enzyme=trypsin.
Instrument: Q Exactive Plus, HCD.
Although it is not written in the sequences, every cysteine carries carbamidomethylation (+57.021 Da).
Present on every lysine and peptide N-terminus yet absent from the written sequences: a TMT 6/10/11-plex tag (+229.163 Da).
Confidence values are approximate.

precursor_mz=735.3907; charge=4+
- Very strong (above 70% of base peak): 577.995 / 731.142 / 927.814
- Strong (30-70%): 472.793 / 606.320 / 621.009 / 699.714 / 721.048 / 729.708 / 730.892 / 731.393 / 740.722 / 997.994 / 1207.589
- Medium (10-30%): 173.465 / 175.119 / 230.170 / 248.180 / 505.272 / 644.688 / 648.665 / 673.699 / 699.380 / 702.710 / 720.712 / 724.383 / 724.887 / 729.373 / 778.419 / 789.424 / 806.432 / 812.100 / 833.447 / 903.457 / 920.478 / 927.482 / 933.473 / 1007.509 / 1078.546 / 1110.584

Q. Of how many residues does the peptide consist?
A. It contains 22 residues.

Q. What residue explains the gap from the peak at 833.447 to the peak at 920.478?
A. The match is serine (S): gap 87.031, residue mass 87.032.

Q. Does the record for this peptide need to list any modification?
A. None.

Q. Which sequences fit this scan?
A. {"LKEDEGKEDEASSGGLTSVGSR": "very high, 99%"}

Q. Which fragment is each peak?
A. 175.119: y1 | 230.170: intact tag | 472.793: b4++ | 505.272: y5 | 577.995: b9+++ | 606.320: y6 | 621.009: b10+++ | 644.688: b11+++ | 673.699: b12+++ | 702.710: b13+++ | 730.892: parent-H2O++++ | 731.142: parent-NH3++++ | 731.393: parent-NH3++++ isotope | 740.722: b15+++ | 778.419: b16+++ | 812.100: b17+++ | 833.447: y9 | 903.457: y10-NH3 | 920.478: y10 | 933.473: y17++ | 997.994: y18++ | 1007.509: y11 | 1078.546: y12 | 1110.584: b15++ | 1207.589: y13

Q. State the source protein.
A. Uncharacterized protein (CTHT_0000870, G0RYX0, Chaetomium thermophilum), residues 691 to 712.

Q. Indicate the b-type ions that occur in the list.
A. b4, b9, b10, b11, b12, b13, b15, b16 and b17.

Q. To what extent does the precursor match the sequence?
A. The calculated m/z equals 735.3948; accordingly, the error equals -5.5 ppm.